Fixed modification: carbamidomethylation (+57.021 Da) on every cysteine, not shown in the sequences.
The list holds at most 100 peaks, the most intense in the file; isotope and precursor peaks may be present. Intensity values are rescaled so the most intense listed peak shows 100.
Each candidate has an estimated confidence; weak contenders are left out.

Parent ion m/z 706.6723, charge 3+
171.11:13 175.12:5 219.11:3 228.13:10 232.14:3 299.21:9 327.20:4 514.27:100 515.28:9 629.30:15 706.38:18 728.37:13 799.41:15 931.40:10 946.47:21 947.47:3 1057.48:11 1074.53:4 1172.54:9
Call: AVGVDTGGCNIQFAVDPANGR (prob. 0.99)
Mods: only the fixed ones
Share of listed intensity explained: 89%
Bonds covered: 12 of 20
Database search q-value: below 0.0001
Stretches of unproven order: A1-V2, D5-N10, P17-N19
Fragment matches:
| m/z | ion |
|---|---|
| 171.11 | b_2 |
| 175.12 | y_1 |
| 219.11 | internal-FA |
| 228.13 | b_3 |
| 232.14 | y_2 |
| 299.21 | a_4 |
| 327.20 | b_4 |
| 514.27 | y_5 |
| 515.28 | y_5 M+1 |
| 629.30 | y_6 |
| 728.37 | y_7 |
| 799.41 | y_8 |
| 931.40 | b_10 |
| 946.47 | y_9 |
| 947.47 | y_9 M+1 |
| 1074.53 | y_10 |
| 1172.54 | b_12 |

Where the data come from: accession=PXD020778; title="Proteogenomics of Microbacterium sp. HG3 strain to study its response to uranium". Organism: Microbacterium sp. Experimental condition: strain: HG3. Protein cleavage by trypsin. Acquired on Q Exactive HF.